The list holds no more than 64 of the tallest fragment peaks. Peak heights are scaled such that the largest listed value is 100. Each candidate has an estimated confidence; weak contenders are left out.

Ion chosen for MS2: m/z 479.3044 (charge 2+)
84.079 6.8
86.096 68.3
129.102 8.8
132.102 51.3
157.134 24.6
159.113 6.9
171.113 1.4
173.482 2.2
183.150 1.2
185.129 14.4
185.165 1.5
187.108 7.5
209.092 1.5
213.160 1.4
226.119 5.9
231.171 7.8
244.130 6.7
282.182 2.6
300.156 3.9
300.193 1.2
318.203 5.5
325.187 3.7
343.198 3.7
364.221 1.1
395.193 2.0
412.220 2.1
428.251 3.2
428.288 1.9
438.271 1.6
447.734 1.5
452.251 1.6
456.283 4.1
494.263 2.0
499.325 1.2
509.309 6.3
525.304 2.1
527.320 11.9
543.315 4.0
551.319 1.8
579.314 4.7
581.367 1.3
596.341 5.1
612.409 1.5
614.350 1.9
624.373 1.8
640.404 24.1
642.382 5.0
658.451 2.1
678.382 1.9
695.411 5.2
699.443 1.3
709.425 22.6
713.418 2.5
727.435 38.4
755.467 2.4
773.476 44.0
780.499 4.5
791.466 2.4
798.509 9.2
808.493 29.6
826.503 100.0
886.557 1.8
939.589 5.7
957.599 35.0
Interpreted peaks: y1 +I (132.102), y2 +V (231.171), y3 +S (318.203), y6 +KVL (658.451), y7 +D (773.476), y8 +L (886.557), b2 +AL (185.129), b3 +D (300.156), b4 +K (428.251), b5 +V (527.320), b6 +L (640.404), b7 +S (727.435), b7^2 (364.221), b8 +V (826.503), y2-H2O (213.160), y3-H2O (300.193), y7-H2O (755.467), b5-H2O (509.309), b7-H2O (709.425), b8-H2O (808.493), a2 (157.134), a5 (499.325), a6 (612.409), a7 (699.443), a8 (798.509), precursor (957.599), internal-SV-CO (159.113), internal-SV (187.108), internal-DK (244.130), internal-DKV (343.198), internal-KVLS (428.288), internal-LDKV (456.283), imm(L/I) (86.096)
Top hit: ALDKVLSVI, 99%
PTMs: none | Elemental formula: C44H80N10O13 | Monoisotopic mass: 956.5906 Da | Intensity explained: 85% | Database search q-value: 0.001 | Neutral mass: 956.594 Da | Residues the ladder does not order: none

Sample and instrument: The biological source of the sample is Homo sapiens. Sample conditions: run type: fraction series; strain: SK-N-MC expressing HLA-A*02:01; material: cells; health: Ewing sarcoma; treatment: untreated; extract: HLA class I peptides (bb7.2 immunoprecipitation); fraction: 8. The peptides went into the measurement without being digested by a protease. MS used: Orbitrap Fusion.